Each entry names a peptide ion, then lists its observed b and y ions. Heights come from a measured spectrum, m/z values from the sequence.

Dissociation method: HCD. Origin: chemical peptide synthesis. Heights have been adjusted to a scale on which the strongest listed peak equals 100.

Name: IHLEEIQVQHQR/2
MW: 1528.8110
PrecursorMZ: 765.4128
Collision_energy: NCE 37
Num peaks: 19
175.1190 9 y1
251.1503 100 b2
303.1775 7 y2
364.2343 30 b3
440.2365 10 y3
493.2769 5 b4
568.2950 13 y4
622.3195 9 b5
640.3413 2 y10 2+
667.3634 13 y5
708.8707 12 y11 2+
735.4036 4 b6
795.4220 19 y6
863.4622 3 b7
908.5061 23 y7
1037.5487 25 y8
1166.5913 58 y9
1279.6753 75 y10
1416.7343 1 y11

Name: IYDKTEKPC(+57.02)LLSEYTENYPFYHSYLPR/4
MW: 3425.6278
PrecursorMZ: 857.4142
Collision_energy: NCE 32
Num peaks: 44
175.1190 21 y1
258.1415 3 y6 3+
272.1717 35 y2
277.1547 16 b2
385.2558 11 y3
386.7086 15 y6 2+
392.1816 16 b3
468.2403 10 y7 2+
520.2766 5 b4
541.7745 7 y8 2+
548.3191 15 y4
568.2762 7 b9 2+
590.3009 56 y9 2+
614.6378 3 b15 3+
621.3243 7 b5
624.8183 5 b10 2+
635.3511 54 y5
671.8326 11 y10 2+
681.3603 6 b11 2+
724.8763 4 b12 2+
728.8541 6 y11 2+
750.3668 12 b6
772.4100 50 y6
789.3976 8 b13 2+
793.3754 9 y12 2+
843.8992 13 y13 2+
870.9293 5 b14 2+
878.4618 9 b7
921.4531 6 b15 2+
925.4308 8 y14 2+
935.4734 30 y7
985.9744 5 b16 2+
989.9521 7 y15 2+
1033.4681 10 y16 2+
1042.9958 6 b17 2+
1052.4951 4 b25 3+
1082.5417 18 y8
1090.0101 4 y17 2+
1135.5452 6 b9
1179.5946 100 y9
1248.6293 8 b10
1342.6578 12 y10
1361.7134 5 b11
1456.7008 8 y11

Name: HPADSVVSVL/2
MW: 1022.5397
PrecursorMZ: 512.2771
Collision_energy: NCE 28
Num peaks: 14
132.1019 36 y1
231.1703 22 y2
235.1190 37 b2
304.1454 4 b6 2+
306.1561 2 b3
318.2024 3 y3
353.6796 4 b7 2+
397.1956 14 b8 2+
421.1830 6 b4
508.2150 32 b5
607.2834 100 b6
706.3519 42 b7
793.3839 50 b8
892.4523 8 b9

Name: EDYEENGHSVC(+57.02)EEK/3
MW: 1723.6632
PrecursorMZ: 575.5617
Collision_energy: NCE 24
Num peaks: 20
147.1128 3 y1
245.0768 10 b2
276.1554 7 y2
283.1180 1 y4 2+
405.1980 1 y3
408.1401 2 b3
444.6976 6 y7 2+
473.2084 18 y8 2+
530.2299 49 y9 2+
537.1827 1 b4
565.2286 6 y4
594.7511 100 y10 2+
659.2724 98 y11 2+
664.2971 2 y5
740.8041 60 y12 2+
751.3291 9 y6
798.3176 12 y13 2+
888.3880 1 y7
945.4095 2 y8
1059.4524 1 y9